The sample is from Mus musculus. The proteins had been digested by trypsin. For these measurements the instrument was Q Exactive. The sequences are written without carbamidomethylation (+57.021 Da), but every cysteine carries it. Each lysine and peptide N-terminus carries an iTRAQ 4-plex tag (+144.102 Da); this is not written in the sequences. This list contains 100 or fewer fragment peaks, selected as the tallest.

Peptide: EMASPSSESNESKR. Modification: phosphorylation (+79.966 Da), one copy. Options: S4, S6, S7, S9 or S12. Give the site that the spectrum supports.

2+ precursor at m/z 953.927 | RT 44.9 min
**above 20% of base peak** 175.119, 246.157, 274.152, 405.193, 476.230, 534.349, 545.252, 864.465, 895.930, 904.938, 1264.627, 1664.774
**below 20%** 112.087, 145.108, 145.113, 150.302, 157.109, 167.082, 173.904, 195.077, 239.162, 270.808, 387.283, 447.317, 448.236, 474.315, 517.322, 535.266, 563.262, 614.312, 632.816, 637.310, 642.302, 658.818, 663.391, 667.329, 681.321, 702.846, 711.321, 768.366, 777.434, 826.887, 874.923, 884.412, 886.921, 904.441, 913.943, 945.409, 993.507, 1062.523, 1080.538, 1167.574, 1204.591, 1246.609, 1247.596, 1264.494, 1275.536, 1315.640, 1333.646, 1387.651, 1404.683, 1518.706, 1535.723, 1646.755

S4, not S6, is consistent with y10^2 at 632.816, y9 at 1167.574 and y10 at 1264.627. The evidence from y8 at 1080.538, y9 at 1167.574 and y10 at 1264.627 fits S4 and not S7. The signal assigned to y6 at 864.465, y9 at 1167.574 and y10 at 1264.627 is compatible with S4 and not with S9. With the modification at S4, the peptide reads EMAS[Phospho]PSSESNESKR.

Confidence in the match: confident
Peak annotations: 112.087 [imm(R-17)], 145.108 [whole tag], 157.109 [y1-18], 175.119 [y1], 246.157 [a1], 274.152 [b1], 405.193 [b2], 447.317 [y2], 448.236 [a3], 476.230 [b3], 517.322 [y3-17], 534.349 [y3], 545.252 [b4-98], 632.816 [y10^2], 642.302 [b5-98], 663.391 [y4], 667.329 [y11-98^2], 702.846 [y12-98^2], 768.366 [y13-98^2], 777.434 [y5], 864.465 [y6], 904.938 [precursor-98^2], 945.409 [precursor-17^2], 993.507 [y7], 1062.523 [y8-18], 1080.538 [y8], 1167.574 [y9], 1246.609 [y10-18], 1247.596 [y10-17], 1264.627 [y10], 1275.536 [b11-98], 1333.646 [y11-98], 1404.683 [y12-98], 1535.723 [y13-98]